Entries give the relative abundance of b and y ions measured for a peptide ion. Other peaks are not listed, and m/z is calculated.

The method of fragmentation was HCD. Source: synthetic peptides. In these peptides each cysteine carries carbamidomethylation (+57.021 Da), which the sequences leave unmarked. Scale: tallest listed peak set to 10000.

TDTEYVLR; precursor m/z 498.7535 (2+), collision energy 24
175.119: 1148 <y1>
217.082: 9009 <b2>
275.671: 64 <y4++>
288.203: 1615 <y2>
318.130: 1455 <b3>
340.192: 102 <y5++>
387.271: 2549 <y3>
390.716: 1858 <y6++>
447.172: 779 <b4>
448.230: 128 <y7++>
550.335: 7866 <y4>
610.235: 265 <b5>
679.377: 3862 <y5>
709.304: 164 <b6>
780.425: 10000 <y6>
822.388: 42 <b7>
895.452: 1406 <y7>

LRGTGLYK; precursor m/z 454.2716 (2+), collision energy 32
147.113: 5176 <y1>
270.192: 379 <b2>
299.687: 80 <b6++>
310.176: 2849 <y2>
397.730: 158 <y7++>
423.260: 158 <y3>
428.262: 106 <b4>
480.282: 119 <y4>
485.283: 2131 <b5>
581.329: 375 <y5>
598.367: 10000 <b6>
638.351: 576 <y6>
761.430: 4460 <b7>
794.452: 44 <y7>

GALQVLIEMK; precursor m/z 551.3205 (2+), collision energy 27
129.066: 512 <b2>
147.113: 1320 <y1>
242.150: 6338 <b3>
278.153: 2102 <y2>
317.186: 105 <y5++>
370.208: 1486 <b4>
407.196: 2712 <y3>
430.749: 739 <y7++>
469.277: 1532 <b5>
487.291: 2476 <y8++>
520.280: 3228 <y4>
582.361: 865 <b6>
633.364: 6675 <y5>
695.445: 432 <b7>
732.432: 10000 <y6>
824.488: 208 <b8>
860.491: 5962 <y7>
973.575: 1223 <y8>

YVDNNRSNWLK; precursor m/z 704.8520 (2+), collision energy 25
147.113: 7676 <y1>
260.197: 5273 <y2>
263.139: 3252 <b2>
378.166: 1006 <b3>
446.276: 1775 <y3>
482.218: 984 <b8++>
492.209: 275 <b4>
516.273: 9629 <y8++>
560.319: 627 <y4>
573.786: 5854 <y9++>
575.257: 5991 <b9++>
623.320: 1788 <y10++>
631.799: 2751 <b10++>
647.351: 798 <y5>
762.353: 1048 <b6>
803.452: 475 <y6>
849.385: 676 <b7>
917.495: 604 <y7>
963.428: 3826 <b8>
1031.538: 1279 <y8>
1146.565: 5303 <y9>
1149.507: 7466 <b9>
1262.591: 10000 <b10>

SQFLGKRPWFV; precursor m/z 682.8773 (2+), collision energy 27
216.098: 10000 <b2>
265.155: 1092 <y2>
363.166: 6250 <b3>
476.250: 904 <b4>
548.287: 1052 <y4>
550.804: 1425 <b9++>
575.332: 5781 <y9++>
624.338: 1301 <b10++>
639.361: 980 <y10++>
704.388: 2076 <y5>
817.468: 2267 <b7>
889.504: 9761 <y7>
1002.588: 7505 <y8>
1149.657: 7754 <y9>

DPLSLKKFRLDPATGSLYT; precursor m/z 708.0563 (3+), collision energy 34
120.066: 5498 <y1>
213.087: 3218 <b2>
283.129: 10000 <y2>
326.171: 3269 <b3>
413.203: 3335 <b4>
526.287: 840 <b5>
599.869: 3188 <b10++>
654.382: 488 <b6>
657.382: 5459 <b11++>
705.909: 590 <b12++>
741.427: 3450 <b13++>
791.951: 1431 <b14++>
820.462: 2629 <b15++>
855.483: 6587 <y15++>
863.978: 8916 <b16++>
920.520: 5259 <b17++>
1002.052: 505 <b18++>
1198.731: 1594 <b10>
1313.758: 2313 <b11>

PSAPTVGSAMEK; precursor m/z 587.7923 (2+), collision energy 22
185.092: 2131 <b2>
256.129: 5054 <b3>
276.155: 280 <y2>
353.182: 213 <b4>
407.196: 113 <y3>
454.230: 229 <b5>
460.231: 2083 <y9++>
478.233: 217 <y4>
495.750: 2871 <y10++>
553.298: 897 <b6>
565.265: 362 <y5>
610.320: 71 <b7>
622.286: 2075 <y6>
721.355: 575 <y7>
822.403: 666 <y8>
919.455: 10000 <y9>
990.492: 2952 <y10>
1028.472: 410 <b11>
1077.525: 2345 <y11>